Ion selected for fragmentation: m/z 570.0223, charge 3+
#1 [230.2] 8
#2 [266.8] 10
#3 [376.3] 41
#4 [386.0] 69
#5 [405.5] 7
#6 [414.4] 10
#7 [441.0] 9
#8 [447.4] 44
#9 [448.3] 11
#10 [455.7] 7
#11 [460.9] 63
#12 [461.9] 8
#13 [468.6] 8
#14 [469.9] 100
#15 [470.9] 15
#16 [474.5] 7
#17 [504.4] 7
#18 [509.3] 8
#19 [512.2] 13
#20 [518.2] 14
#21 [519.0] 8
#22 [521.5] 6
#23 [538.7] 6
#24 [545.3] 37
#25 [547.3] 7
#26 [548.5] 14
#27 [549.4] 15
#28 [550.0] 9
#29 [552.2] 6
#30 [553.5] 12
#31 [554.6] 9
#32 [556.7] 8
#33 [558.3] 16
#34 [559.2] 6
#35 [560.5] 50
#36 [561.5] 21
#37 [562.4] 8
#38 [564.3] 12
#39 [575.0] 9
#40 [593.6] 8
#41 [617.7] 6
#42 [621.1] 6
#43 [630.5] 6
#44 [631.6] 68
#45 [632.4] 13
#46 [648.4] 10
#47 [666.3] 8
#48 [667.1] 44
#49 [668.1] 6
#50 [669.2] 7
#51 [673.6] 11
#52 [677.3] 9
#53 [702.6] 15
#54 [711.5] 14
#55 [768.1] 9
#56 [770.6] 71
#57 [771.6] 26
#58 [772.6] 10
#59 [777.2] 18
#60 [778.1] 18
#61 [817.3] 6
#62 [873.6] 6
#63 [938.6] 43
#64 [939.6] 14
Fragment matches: 469.9 b7++, 770.6 y5+, 386.0 y5++, 631.6 b10++, 460.9 b7-H2O++, 560.5 y3+, 447.4 y2+, 667.1 b11++, 938.6 b7+, 376.3 y1+, 771.6 y5+ isotope, 561.5 y3+ isotope, 939.6 b7+ isotope, 518.2 b8++, 564.3 prec-H2O+++, 553.5 b3+, 448.3 y2+ isotope, 673.6 y4+, 648.4 b4-H2O+, 575.0 b9++, 509.3 b8-H2O++
Peptide matches:
1) [TMT6plex]-SHVLGSQPILAK[TMT6plex] - 99%
Modifications: a TMT 6/10/11-plex tag on the N-terminus and a TMT 6/10/11-plex tag on K12 | Elemental formula: C72[13C]8H136N18[15N]2O20 | Calculated mass: 1707.0449 Da | Precursor mass error: +0.1 ppm | Protein: Reticulon-3 (RTN3, O95197)

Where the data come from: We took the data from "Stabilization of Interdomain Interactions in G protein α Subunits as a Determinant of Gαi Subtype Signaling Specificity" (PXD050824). The sample under study is from Homo sapiens. Proteins were cut into peptides with trypsin. Peptides were fragmented with CID and the spectra were recorded on Orbitrap Fusion. Fragment m/z values are accurate only to about 0.5.